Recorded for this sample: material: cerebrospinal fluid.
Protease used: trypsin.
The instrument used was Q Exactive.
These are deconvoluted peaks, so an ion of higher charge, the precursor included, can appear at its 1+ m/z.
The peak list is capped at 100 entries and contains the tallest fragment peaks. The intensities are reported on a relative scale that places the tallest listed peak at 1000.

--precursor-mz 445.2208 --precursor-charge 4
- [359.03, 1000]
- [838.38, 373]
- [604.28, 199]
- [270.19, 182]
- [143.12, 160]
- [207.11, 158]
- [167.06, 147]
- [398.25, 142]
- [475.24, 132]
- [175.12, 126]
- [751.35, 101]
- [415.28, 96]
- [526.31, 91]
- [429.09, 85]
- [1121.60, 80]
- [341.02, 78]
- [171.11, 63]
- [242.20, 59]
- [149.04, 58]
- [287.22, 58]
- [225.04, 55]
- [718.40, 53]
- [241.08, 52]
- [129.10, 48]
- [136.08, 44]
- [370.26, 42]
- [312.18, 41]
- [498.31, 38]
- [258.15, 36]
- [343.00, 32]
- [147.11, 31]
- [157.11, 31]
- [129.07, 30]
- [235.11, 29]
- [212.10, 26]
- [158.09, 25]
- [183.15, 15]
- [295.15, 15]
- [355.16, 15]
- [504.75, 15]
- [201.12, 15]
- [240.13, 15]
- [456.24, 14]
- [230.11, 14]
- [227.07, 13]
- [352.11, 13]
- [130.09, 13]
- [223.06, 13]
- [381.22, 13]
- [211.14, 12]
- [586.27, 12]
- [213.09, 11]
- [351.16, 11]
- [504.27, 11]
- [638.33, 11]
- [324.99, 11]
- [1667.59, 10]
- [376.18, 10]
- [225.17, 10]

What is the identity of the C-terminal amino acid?
R = arginine.

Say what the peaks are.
{"175.12": "y1", "312.18": "y2", "475.24": "y3", "604.28": "y4", "751.35": "y5", "376.18": "y5++", "838.38": "y6", "504.75": "y8++", "270.19": "b2", "398.25": "b3", "526.31": "b4", "157.11": "y1-H2O", "158.09": "y1-NH3", "295.15": "y2-NH3", "586.27": "y4-H2O", "381.22": "b3-NH3", "638.33": "b5-NH3", "242.20": "a2", "370.26": "a3", "498.31": "a4", "240.13": "int. GIS-H2O", "258.15": "int. GIS", "136.08": "imm(Y)"}

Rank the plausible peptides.
  RLQQEDGISFEYHR	very high, 99%

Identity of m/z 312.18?
The annotation at m/z 312.18 is y2, which stands for the last 2 residues (HR), charge 1+.

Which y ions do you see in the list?
y1, y2, y3, y4, y5, y6 and y8.

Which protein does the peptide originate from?
Carboxypeptidase E (CPE, P16870), residues 42 to 55.

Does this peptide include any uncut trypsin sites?
The enzyme failed to cut after R1, giving a count of 1.